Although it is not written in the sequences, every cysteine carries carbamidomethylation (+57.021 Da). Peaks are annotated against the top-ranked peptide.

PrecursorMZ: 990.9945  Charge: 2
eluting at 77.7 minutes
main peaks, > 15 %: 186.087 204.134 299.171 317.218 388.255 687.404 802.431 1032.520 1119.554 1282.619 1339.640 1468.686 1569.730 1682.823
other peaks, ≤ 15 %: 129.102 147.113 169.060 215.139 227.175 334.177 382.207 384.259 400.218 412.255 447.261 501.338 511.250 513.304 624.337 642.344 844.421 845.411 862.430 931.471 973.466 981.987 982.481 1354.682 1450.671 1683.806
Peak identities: 129.102 = y1-H2O, 147.113 = y1, 169.060 = b2-NH3, 186.087 = b2, 204.134 = y2, 215.139 = int(LT), 227.175 = int(IL), 299.171 = b3, 317.218 = y3, 384.259 = a4, 388.255 = y4, 412.255 = b4, 501.338 = y5, 513.304 = b5, 624.337 = b6-H2O, 642.344 = b6, 687.404 = y7, 802.431 = y8, 844.421 = b8-H2O, 845.411 = b8-NH3, 862.430 = b8, 931.471 = y9, 981.987 = p-H2O++, 982.481 = p-NH3++, 1032.520 = y10, 1119.554 = y11, 1282.619 = y12, 1339.640 = y13, 1450.671 = y14-H2O, 1468.686 = y14, 1569.730 = y15, 1682.823 = y16
Best match: GQILTEGYSTEN[+0.9840]GELALGK (99%)
Formula: C85H137N21O33
Monoisotopic mass: 1979.9688 Da
Error: +2.9 ppm
Intensity explained: 92%
Cleavages seen: 16 of 18
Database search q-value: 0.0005
Protein: DNA-directed RNA polymerase subunit beta (rpoB, A0A4Q5HJ40)
Taxon: Bacteroides intestinalis
Order not fixed by the main ion series: G1-Q2, G13-E14

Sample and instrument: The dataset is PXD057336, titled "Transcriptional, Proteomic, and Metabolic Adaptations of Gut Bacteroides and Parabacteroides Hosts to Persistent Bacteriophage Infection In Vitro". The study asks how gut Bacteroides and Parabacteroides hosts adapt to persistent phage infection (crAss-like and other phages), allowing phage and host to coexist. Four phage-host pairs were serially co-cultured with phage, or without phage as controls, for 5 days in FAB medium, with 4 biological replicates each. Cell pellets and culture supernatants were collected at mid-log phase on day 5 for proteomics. The proteins were cleaved with trypsin. Instrument: Orbitrap Exploris 480; fragmentation: HCD.